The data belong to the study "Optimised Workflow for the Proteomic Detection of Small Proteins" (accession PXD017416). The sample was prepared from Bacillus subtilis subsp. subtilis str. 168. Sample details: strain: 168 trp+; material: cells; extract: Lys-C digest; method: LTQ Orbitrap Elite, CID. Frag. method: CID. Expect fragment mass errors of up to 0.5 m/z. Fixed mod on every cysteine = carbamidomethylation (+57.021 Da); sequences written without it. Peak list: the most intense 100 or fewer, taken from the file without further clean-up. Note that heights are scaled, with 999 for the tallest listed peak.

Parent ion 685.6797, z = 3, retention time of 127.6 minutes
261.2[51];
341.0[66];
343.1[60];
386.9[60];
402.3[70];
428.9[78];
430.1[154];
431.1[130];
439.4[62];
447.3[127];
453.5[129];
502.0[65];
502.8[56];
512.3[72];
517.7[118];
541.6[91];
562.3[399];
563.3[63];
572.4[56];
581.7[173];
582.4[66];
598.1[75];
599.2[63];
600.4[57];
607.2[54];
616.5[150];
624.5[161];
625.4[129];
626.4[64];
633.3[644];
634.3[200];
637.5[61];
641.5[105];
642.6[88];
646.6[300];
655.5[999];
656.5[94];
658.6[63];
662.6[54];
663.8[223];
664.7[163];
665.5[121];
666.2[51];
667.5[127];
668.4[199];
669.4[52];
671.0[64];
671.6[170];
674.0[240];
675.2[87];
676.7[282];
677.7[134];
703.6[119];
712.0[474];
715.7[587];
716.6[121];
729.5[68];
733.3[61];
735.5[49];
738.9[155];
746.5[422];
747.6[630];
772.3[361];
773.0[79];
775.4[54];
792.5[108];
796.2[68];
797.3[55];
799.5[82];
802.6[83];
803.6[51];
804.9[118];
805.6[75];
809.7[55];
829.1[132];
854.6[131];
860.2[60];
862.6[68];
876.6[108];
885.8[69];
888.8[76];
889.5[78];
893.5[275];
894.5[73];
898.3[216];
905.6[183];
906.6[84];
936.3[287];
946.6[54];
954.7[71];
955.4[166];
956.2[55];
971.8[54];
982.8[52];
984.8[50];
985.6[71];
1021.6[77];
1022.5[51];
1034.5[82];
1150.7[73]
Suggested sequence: HPLTDK(carb)GIEQFLADWNK [45%]; else (carb)-HPLTDKGIEQFLADWNK [40%]
Same sequence; the site is what is uncertain.
From protein: Transaldolase (tal, P19669) | Residues: 196-212
Interpreted peaks (first sequence):
y2	261.2
y3	447.3
b8^2+	453.5
b9^2+	517.7
y4	562.3
y4 isotope	563.3
b10^2+	581.7
y5	633.3
y5 isotope	634.3
b11-H2O^2+	646.6
b11^2+	655.5
b12^2+	712.0
b6	735.5
y6 or y12^2+	746.5
b13^2+	747.6
b7-NH3	775.4
b7	792.5
b14^2+	804.9
y14^2+	854.6
y7	893.5
y7 isotope	894.5
b15^2+	898.3
b8	905.6
b8 isotope	906.6
y8	1021.6
y8 isotope	1022.5
b9	1034.5
y9	1150.7